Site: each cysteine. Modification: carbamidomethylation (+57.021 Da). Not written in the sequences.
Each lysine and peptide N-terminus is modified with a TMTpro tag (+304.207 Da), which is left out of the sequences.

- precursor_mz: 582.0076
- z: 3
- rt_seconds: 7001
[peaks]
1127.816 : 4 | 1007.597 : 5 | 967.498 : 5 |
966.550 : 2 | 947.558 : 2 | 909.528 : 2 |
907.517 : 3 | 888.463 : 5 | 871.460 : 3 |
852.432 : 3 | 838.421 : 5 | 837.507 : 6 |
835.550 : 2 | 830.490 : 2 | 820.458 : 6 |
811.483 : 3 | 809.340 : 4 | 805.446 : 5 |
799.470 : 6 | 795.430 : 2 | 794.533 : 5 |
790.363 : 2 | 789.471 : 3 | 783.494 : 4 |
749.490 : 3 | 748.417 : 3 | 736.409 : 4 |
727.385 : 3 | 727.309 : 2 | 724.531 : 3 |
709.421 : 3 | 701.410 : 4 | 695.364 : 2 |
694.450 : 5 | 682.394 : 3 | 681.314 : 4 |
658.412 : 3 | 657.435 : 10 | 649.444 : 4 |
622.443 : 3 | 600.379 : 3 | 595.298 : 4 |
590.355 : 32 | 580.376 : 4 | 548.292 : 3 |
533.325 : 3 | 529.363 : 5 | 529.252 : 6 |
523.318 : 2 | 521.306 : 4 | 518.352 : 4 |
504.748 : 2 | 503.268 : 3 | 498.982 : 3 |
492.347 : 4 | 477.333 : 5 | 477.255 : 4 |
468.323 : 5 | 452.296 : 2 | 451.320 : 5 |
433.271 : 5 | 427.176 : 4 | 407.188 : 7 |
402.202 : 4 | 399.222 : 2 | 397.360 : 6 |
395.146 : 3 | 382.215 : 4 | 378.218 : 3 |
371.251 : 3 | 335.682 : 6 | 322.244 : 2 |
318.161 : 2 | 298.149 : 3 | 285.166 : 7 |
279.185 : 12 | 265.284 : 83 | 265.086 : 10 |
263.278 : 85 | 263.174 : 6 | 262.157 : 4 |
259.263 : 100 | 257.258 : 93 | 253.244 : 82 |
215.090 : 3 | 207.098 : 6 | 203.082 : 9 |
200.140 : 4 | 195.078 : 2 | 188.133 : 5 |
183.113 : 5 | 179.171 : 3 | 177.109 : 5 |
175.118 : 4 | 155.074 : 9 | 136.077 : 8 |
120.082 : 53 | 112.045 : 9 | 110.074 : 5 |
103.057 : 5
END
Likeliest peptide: GLDFTEQVVK (0.85)
Chemical formula: C67[13C]14H132N14[15N]4O23
Calculated monoisotopic mass: 1743.0064 Da
Explained intensity: 12%
Bond coverage: 5 of 9
Order not fixed by the main ion series: G1-D3, T5-E6
Fragment assignments: 451.320 [y1+], 649.444 [y3+], 1007.597 [y6+], 590.355 [b3+], 967.498 [b6+], 820.458 [b5-H2O+], 120.082 [imm. F]

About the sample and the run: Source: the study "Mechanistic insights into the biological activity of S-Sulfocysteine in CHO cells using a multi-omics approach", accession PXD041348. Taxonomy: Cricetulus griseus. The sample: run type: fraction series; strain: CHO-K1 GS; material: cells; extract: tryptic peptides, high pH reversed-phase fraction; fraction: fraction 3. Protease used: trypsin. Run on timsTOF Pro.